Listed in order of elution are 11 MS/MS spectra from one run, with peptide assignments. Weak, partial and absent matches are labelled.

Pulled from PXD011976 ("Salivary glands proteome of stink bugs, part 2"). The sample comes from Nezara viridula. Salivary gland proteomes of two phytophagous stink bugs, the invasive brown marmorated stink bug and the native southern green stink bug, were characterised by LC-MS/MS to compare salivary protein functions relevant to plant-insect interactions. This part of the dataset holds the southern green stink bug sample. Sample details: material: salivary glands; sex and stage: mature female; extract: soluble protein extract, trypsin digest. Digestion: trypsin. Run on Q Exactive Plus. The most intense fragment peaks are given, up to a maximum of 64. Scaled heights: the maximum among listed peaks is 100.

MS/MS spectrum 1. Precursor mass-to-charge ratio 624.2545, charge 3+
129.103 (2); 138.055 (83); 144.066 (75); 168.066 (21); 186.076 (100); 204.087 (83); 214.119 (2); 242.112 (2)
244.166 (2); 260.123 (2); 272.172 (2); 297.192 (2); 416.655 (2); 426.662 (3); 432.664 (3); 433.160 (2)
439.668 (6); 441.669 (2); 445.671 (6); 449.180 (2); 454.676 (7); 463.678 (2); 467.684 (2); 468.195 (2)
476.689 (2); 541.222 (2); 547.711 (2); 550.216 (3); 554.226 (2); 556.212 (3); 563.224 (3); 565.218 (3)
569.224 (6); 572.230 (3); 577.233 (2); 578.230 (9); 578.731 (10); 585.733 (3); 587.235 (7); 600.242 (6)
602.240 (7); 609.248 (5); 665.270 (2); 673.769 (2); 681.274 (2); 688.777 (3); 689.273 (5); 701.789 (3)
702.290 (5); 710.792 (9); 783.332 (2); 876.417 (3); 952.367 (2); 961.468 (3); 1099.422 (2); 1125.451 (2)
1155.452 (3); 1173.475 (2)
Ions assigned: none made
Top candidate: no confident match

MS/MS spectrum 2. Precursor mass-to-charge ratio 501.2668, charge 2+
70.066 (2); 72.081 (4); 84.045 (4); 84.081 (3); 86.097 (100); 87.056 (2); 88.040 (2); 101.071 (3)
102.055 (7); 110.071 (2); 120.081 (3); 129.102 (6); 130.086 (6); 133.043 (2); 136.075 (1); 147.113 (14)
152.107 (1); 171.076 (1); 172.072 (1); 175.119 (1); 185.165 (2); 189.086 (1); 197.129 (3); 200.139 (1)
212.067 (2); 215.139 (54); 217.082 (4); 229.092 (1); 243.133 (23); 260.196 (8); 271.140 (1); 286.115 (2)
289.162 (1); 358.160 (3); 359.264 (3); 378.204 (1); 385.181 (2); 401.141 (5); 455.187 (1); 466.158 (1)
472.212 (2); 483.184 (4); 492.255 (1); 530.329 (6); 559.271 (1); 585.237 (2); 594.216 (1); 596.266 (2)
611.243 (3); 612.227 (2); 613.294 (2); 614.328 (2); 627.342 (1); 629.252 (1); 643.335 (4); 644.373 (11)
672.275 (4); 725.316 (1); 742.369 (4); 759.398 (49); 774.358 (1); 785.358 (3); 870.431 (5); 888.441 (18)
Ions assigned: none made
Top candidate: not identified

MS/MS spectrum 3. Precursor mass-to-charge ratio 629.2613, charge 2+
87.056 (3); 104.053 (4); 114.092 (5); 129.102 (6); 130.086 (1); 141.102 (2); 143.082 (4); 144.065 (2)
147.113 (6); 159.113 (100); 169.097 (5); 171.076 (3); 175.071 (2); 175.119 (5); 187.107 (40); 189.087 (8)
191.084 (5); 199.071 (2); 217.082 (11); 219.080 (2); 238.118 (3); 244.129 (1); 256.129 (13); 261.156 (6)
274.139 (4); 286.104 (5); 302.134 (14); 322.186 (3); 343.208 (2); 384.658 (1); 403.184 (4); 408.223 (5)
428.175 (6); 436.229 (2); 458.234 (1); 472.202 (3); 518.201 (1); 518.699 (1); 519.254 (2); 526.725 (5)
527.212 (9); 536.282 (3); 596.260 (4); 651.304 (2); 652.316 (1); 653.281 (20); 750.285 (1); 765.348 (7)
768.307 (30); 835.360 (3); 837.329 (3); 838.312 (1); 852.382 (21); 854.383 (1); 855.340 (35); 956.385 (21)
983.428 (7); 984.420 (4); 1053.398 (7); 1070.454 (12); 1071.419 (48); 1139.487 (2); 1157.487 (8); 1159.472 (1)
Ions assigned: none made
Top candidate: unidentified
Several fragments fit a peptide of similar m/z: VSSMSNDQFNK, 2+, precursor 628.78. Ions: y_1 147.113, b_2 187.107, y_2 261.156, b_3 274.139, y_3 408.223, y_4 536.282, y_6 765.348, y_7 852.382, y_8 983.428, y_9 1070.454, y_10 1157.487

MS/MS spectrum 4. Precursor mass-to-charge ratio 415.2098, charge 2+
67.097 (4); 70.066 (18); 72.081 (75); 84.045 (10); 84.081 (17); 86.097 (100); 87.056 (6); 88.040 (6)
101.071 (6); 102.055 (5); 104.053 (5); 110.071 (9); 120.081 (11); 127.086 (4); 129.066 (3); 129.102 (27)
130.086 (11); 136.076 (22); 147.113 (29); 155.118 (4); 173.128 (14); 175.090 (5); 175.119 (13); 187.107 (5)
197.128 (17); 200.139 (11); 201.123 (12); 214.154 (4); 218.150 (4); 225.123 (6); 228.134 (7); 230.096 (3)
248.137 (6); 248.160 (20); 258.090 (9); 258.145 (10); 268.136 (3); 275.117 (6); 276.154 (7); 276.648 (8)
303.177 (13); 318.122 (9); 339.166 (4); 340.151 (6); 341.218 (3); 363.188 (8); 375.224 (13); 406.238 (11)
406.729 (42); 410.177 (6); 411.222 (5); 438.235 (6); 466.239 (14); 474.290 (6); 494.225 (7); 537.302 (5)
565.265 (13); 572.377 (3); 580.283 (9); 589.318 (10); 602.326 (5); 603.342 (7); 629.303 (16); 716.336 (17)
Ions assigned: none made
Top candidate: unidentified

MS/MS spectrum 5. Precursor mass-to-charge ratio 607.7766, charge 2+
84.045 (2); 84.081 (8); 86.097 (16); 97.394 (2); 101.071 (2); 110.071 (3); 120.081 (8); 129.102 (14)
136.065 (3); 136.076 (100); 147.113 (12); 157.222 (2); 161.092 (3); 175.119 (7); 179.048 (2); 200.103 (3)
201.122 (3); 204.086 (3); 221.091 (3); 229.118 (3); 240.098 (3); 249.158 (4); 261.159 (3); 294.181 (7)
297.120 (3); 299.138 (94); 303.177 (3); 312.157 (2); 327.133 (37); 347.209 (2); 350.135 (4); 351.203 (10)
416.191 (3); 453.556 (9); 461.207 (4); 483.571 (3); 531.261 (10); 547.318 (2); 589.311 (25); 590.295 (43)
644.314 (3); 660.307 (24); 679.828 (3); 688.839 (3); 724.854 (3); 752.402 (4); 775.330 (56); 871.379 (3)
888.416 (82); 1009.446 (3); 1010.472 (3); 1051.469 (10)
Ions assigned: none made
Top candidate: no peptide assigned

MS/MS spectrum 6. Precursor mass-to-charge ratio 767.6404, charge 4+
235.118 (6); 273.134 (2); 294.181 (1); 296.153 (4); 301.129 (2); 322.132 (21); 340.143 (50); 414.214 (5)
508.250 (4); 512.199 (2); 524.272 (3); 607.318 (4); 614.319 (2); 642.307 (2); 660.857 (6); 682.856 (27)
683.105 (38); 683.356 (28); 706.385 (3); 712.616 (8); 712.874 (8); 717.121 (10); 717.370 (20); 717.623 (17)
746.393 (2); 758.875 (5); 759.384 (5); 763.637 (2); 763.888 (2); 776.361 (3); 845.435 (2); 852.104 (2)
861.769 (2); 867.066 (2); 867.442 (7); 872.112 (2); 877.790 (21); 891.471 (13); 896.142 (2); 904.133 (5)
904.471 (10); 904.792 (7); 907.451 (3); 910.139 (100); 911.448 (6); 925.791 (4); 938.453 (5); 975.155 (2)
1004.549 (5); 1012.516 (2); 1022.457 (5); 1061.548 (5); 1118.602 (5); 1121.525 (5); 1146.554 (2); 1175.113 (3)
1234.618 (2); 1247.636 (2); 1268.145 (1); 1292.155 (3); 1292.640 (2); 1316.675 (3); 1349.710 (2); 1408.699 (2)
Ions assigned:
m/z 910.139: y_24 3+
m/z 340.143: b_3
m/z 683.105: y_24 4+ M+1
m/z 683.356: y_24 4+ M+2
m/z 682.856: y_24 4+
m/z 322.132: b_3-H2O
m/z 877.790: y_23 3+
m/z 717.370: y_25 4+ M+1
m/z 717.623: y_25 4+ M+2
m/z 717.121: y_25 4+
m/z 1061.548: y_18 2+
m/z 607.318: int. PPGQNI
m/z 524.272: y_4
m/z 1175.113: y_20 2+
m/z 845.435: y_22 3+
m/z 1408.699: y_12
m/z 294.181: y_2
Top candidate: AMHPPGQNIVVFRPDVALSNERDETFK, probability 90%

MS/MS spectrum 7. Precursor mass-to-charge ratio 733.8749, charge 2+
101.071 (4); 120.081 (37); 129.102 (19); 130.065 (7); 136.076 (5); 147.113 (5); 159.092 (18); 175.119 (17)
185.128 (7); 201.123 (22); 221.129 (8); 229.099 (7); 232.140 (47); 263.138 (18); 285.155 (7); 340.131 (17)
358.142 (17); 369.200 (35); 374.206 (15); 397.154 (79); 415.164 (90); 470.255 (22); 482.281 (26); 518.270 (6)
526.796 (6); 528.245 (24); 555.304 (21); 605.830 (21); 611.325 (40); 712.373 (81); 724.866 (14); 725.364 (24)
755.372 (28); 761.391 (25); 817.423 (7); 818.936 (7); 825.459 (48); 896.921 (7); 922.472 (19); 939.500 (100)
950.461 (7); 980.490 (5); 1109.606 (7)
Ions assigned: none made
Top candidate: unidentified

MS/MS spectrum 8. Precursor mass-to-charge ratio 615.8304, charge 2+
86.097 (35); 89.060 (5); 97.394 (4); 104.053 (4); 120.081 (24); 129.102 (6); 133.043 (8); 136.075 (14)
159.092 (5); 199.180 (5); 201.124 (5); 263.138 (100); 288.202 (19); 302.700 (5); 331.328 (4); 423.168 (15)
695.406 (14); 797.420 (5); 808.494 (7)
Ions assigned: none made
Top candidate: none found

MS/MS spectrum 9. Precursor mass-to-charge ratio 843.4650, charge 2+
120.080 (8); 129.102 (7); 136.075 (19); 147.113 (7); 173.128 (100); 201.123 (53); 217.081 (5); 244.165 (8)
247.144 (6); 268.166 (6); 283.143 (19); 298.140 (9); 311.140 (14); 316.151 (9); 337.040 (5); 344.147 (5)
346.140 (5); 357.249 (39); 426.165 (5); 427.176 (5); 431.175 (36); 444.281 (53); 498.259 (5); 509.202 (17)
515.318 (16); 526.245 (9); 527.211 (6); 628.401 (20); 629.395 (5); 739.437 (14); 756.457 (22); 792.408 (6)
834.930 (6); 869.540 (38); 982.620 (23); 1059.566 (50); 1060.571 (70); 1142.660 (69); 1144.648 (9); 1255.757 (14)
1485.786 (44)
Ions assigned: none made
Top candidate: no peptide assigned

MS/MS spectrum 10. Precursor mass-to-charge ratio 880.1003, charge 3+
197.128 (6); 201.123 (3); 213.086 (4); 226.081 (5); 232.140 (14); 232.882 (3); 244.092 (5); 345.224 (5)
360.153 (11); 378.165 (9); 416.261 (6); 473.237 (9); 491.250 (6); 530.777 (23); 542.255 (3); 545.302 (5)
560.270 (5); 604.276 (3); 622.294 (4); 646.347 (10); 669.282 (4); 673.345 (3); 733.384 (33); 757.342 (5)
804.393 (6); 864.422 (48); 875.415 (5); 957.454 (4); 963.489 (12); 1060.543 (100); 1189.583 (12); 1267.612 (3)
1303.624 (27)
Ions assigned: none made
Top candidate: none found

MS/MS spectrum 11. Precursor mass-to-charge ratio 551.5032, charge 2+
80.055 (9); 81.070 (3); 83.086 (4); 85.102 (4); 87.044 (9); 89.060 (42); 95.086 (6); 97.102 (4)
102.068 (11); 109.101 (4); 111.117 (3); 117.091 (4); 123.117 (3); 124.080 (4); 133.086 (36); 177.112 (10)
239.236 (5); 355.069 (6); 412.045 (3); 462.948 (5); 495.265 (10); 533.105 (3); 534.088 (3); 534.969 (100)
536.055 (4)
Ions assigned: none made
Top candidate: no confident match